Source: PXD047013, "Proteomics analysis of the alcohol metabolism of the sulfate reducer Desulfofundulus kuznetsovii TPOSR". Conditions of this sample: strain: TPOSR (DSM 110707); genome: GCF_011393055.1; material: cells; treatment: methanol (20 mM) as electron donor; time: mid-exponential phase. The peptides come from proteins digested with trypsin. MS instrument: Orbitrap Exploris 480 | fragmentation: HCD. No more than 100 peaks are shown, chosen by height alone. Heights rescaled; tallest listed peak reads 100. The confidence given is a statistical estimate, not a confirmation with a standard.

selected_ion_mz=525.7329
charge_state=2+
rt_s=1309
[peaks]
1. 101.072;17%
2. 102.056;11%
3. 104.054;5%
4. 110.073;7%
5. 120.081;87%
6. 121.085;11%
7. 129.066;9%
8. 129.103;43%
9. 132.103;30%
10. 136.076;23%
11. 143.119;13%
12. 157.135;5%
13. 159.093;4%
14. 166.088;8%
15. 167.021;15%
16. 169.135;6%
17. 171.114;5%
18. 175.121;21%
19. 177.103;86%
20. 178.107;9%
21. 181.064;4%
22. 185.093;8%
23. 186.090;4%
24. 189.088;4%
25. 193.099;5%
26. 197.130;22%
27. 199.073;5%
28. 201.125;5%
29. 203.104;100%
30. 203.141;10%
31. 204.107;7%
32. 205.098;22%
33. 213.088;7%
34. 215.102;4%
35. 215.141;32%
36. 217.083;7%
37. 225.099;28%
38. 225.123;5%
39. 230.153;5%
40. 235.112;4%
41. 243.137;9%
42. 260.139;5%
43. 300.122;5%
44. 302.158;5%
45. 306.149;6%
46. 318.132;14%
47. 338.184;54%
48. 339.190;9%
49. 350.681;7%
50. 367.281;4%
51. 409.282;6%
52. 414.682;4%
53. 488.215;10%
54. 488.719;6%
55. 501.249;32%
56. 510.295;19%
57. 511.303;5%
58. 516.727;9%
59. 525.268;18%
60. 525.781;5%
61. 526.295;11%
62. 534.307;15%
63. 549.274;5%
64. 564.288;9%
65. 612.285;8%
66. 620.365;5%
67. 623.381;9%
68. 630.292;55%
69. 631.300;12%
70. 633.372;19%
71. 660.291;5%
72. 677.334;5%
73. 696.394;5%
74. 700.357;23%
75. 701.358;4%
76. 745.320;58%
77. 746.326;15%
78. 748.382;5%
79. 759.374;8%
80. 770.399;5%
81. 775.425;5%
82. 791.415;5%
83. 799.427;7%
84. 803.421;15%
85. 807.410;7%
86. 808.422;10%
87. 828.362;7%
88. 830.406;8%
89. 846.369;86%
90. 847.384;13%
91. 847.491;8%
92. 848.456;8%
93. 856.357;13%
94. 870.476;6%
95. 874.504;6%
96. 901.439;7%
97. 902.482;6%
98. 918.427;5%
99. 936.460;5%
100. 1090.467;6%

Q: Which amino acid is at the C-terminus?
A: R = arginine.

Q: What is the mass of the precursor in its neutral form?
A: 1049.451 Da, obtained as 2 × (m/z − 1.00728).

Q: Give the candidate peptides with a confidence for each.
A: GFTDEYYR
How sure: 0.99

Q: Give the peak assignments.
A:
175.12 y1
338.18 y2
501.25 y3
630.29 y4
745.32 y5
846.37 y6
205.10 b2
306.15 b3
612.29 y4-H2O
828.36 y6-H2O
414.68 y6-H2O²⁺
488.22 y7-H2O²⁺
177.10 a2
516.73 prec-H2O²⁺
189.09 internal TD-CO
199.07 internal TD-H2O
217.08 internal TD
102.06 imm E
120.08 imm F
136.08 imm Y
121.09 imm F 13C
178.11 a2 13C
339.19 y2 13C
488.72 y7-H2O²⁺ 13C
631.30 y4 13C
746.33 y5 13C

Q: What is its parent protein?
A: Pyruvate formate lyase activating enzyme (SAMN02745219_01823, A0A1M6GT87, Desulfofundulus thermosubterraneus), residues 183 to 190.

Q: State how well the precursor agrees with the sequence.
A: m/z (calc) = 525.7300; error = +5.5 ppm.

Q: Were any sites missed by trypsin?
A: Count: 0.